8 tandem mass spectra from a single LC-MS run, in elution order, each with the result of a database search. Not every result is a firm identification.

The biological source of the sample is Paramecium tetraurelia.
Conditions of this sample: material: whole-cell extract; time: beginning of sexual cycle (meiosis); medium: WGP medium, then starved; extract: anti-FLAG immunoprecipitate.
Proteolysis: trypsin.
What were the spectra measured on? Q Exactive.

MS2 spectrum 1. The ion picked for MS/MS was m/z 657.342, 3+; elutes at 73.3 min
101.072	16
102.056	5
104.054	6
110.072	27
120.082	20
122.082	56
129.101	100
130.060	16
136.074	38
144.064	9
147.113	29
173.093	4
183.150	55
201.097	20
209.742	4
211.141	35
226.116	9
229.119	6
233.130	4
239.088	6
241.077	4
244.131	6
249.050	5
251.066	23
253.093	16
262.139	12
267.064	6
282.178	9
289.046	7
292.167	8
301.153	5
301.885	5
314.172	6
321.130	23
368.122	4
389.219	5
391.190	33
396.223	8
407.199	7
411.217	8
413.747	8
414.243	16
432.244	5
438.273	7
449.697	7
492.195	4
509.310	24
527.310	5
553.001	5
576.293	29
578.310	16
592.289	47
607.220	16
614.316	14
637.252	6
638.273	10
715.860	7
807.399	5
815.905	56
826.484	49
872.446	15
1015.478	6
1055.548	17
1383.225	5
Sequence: GAPLAEVEFNDPYKYKK at M+1
Probability: 0.90
Modified residues: none; Elemental formula: C92H137N21O27; Share of listed intensity explained: 40%; Protein: Chromosome undetermined scaffold_130, whole genome shotgun sequence (GSPATT00025115001, A0BVS2)
Ion assignments:
y1-H2O 129.101
y13(2+) 815.905
y6 826.484
imm. Y 136.074
y1 147.113
imm. F 120.082
y8 1055.548
a2 101.072
y14(2+) 872.446
y15(3+) 614.316
b3 226.116
int. APL 282.178
y6(2+) 413.747
y11(2+) 715.860
y3 438.273
int. LAE 314.172
y13-NH3(2+) 807.399
int. PYK 389.219
imm. E 102.056

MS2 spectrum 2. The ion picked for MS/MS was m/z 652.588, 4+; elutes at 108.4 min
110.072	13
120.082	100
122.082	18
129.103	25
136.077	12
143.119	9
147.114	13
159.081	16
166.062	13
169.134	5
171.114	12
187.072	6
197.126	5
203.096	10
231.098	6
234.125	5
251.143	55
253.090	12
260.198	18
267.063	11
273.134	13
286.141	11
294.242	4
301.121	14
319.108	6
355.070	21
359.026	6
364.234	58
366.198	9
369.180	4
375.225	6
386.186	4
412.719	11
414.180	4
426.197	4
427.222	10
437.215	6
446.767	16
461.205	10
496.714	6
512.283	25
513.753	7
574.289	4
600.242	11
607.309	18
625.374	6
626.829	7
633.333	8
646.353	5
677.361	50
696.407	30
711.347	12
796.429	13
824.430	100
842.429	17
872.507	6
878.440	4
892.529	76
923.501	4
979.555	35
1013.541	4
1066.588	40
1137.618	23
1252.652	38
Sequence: IHLPTDFVCGTGLDASSPVALHDLK at M+1
Probability: 0.99
Modified residues: none; Elemental formula: C116H184N30O36S; Share of listed intensity explained: 70%
Ion assignments:
imm. F 120.082
b7 824.430
y8 892.529
b3 364.234
b6 677.361
y10 1066.588
y12 1252.652
y9 979.555
y6 696.407
y4 512.283
y1-H2O 129.103
y11 1137.618
y2 260.198
y17(2+) 842.429
y8(2+) 446.767
imm. H 110.072
y1 147.114
int. GL 171.114
int. GLD 286.141
b7(2+) 412.719
int. PTDF 461.205
int. LPTD 427.222
int. GL-CO 143.119
int. PVALHD 633.333
y12(2+) 626.829
b9(2+) 513.753
int. ALHD 437.215
int. CGTG 319.108
y3 375.225
y5 625.374
int. DA 187.072
b8 923.501

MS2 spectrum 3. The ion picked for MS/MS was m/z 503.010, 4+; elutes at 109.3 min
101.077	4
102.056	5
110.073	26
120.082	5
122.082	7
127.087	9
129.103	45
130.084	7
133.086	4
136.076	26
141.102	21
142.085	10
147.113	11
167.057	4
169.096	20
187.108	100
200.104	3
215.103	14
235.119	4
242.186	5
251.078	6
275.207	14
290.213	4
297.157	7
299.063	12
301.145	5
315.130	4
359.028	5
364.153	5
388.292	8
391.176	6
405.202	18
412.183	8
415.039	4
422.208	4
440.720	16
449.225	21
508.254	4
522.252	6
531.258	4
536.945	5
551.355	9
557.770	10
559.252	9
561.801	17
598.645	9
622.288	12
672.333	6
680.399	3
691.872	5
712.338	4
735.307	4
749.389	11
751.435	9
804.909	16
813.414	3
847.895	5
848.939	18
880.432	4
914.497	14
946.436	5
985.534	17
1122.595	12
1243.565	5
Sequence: DVPAQDFIHAYAEYLKK at M+1
Probability: 0.99
Modified residues: none; Elemental formula: C94H138N22O27; Share of listed intensity explained: 69%
Ion assignments:
a2 187.108
y1-H2O 129.103
imm. H 110.073
imm. Y 136.076
int. PA-CO 141.102
int. PA 169.096
y14(2+) 848.939
y8 985.534
y9(2+) 561.801
y13-NH3(2+) 804.909
y2 275.207
y7 914.497
b2 215.103
y9 1122.595
y12(2+) 749.389
y1 147.113
y4 551.355
int. PAQDF 559.252
y15(3+) 598.645
y6 751.435
y3 388.292
int. PAQD 412.183
int. PAQ 297.157
int. PAQDFI 672.333
int. LK 242.186
imm. E 102.056
y11(2+) 691.872
imm. F 120.082
int. YAE 364.153
int. AQD 315.130
y13(2+) 813.414
int. AQ 200.104
y5 680.399

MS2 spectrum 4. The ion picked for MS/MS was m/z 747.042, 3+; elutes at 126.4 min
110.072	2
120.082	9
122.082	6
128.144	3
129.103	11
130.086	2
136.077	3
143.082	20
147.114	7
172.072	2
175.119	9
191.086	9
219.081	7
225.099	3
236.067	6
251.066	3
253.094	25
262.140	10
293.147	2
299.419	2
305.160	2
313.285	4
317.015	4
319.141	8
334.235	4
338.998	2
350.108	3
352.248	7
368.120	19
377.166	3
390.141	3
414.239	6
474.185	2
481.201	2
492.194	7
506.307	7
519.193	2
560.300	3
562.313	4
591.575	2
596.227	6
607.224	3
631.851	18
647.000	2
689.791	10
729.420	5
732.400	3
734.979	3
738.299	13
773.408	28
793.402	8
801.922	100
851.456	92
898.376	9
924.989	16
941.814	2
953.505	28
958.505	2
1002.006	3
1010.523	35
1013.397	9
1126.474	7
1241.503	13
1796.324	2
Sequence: SMNGFVGPADIFRNPEAIFR at M+1
Probability: 0.99
Modified residues: none; Elemental formula: C101H152N28O28S; Share of listed intensity explained: 60%
Ion assignments:
y14(2+) 801.922
y15(2+) 851.456
y18(2+) 1010.523
y13(2+) 773.408
y17(2+) 953.505
y10(2+) 631.851
y16(2+) 924.989
y1 175.119
a2 191.086
imm. F 120.082
int. NGF 319.141
y14-NH3(2+) 793.402
y4 506.307
b2 219.081
y18-NH3(2+) 1002.006
y6 732.400
b4 390.141
y2-NH3 305.160
int. NG 172.072
b5-H2O 519.193

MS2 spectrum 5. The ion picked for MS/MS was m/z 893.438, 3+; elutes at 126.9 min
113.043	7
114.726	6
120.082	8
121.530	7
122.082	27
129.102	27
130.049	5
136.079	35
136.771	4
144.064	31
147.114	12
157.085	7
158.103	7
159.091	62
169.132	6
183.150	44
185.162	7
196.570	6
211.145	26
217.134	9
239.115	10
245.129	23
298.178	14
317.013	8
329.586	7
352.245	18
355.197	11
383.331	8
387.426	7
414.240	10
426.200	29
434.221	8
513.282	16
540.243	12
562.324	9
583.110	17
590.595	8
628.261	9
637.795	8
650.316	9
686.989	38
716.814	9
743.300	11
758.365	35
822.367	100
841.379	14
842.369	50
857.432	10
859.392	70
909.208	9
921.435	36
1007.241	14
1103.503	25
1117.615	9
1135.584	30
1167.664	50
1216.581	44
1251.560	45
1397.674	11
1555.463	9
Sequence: VGYNPDNVPFIPISGWVGDNM[Oxidation]LEK at M+1
Probability: 0.90
Modified residues: oxidation on M21; Elemental formula: C122H181N29O37S; Share of listed intensity explained: 60%
Ion assignments:
y7 822.367
b8 859.392
imm. W 159.091
b8-NH3 842.369
y11 1251.560
b11 1216.581
int. IP-CO 183.150
y8 921.435
y7-CH4SO 758.365
int. PDNV 426.200
a2 129.102
int. IP 211.145
b10 1103.503
int. PF 245.129
int. PIS 298.178
b8-H2O 841.379
y1 147.114
int. PISG 355.197
b7-NH3 743.300
y8-CH4SO 857.432
b6-H2O 628.261
int. PF-CO 217.134
y5 650.316
imm. F 120.082

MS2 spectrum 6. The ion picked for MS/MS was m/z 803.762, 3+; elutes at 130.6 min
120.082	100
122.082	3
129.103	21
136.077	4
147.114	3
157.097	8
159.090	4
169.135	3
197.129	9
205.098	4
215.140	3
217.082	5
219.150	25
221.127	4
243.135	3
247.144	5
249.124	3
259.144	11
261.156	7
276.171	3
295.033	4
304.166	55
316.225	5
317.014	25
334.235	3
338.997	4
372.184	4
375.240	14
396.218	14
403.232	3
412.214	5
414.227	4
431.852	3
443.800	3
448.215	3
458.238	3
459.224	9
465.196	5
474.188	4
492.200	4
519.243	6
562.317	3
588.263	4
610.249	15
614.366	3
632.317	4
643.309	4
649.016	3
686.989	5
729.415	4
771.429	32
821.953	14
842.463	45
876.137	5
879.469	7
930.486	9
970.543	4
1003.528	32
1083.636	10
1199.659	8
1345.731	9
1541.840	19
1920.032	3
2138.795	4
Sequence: VGFVFTDTPVFDLKPIIEENK at M+1
Probability: 0.99
Modified residues: none; Elemental formula: C114H174N24O33; Share of listed intensity explained: 73%; Protein: 60S acidic ribosomal protein P0 (GSPATT00013124001, A0D3L9)
Ion assignments:
imm. F 120.082
b3 304.166
y7 842.463
y17(2+) 1003.528
y13(2+) 771.429
int. FV-CO 219.150
a2 129.103
y13 1541.840
a4 375.240
y14(2+) 821.953
y9 1083.636
int. PVFD 459.224
int. PV 197.129
y11 1345.731
b2 157.097
y2 261.156
y15(2+) 879.469
y4 519.243
int. FTDT 465.196
int. FV 247.144
int. TD 217.082
y8 970.543
y5 632.317
int. GF 205.098
int. FT-CO 221.127
y3-H2O 372.184
b4 403.232
y1 147.114
int. FT 249.124
int. PV-CO 169.135
int. IE-CO 215.140
a3 276.171
int. IE 243.135

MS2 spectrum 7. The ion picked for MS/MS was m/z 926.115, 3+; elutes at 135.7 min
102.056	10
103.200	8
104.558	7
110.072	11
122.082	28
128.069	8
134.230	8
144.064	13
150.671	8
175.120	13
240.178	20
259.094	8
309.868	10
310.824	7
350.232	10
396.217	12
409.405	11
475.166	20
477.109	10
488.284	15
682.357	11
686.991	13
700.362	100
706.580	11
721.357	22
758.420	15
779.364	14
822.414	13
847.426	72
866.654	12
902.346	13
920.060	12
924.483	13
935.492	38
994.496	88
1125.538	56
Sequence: NIEHNITITDEELQMFFPDVVDR at M+1
Probability: 0.90
Modified residues: none; Elemental formula: C122H187N31O41S; Share of listed intensity explained: 65%; Protein: KOW domain-containing protein (GSPATT00023145001, A0E3V5)
Ion assignments:
y6 700.362
y8 994.496
y7 847.426
y9 1125.538
b8 935.492
b6 721.357
int. TDEE 475.166
y4 488.284
b7 822.414
y1 175.120
y6-H2O 682.357
imm. H 110.072
imm. E 102.056
int. EE 259.094

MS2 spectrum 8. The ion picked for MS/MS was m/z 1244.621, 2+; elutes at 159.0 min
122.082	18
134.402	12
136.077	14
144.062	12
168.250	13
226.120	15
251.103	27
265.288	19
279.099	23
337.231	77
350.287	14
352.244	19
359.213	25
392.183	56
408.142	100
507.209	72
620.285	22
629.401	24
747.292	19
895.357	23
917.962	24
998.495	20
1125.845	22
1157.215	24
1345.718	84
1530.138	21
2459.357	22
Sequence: DYEVLYMIDPIDEYVIQQLK at M+1
Probability: 0.80
Close rivals: DYEVIYMIDPIDEYVIQQLK at M+1 (prob. 0.10)
The sequence fits with Ile and with Leu.
Ion assignments for the leading candidate:
b3 408.142
y11 1345.718
b4 507.209
int. YEV 392.183
a2 251.103
y5 629.401
b2 279.099
b5 620.285
imm. Y 136.077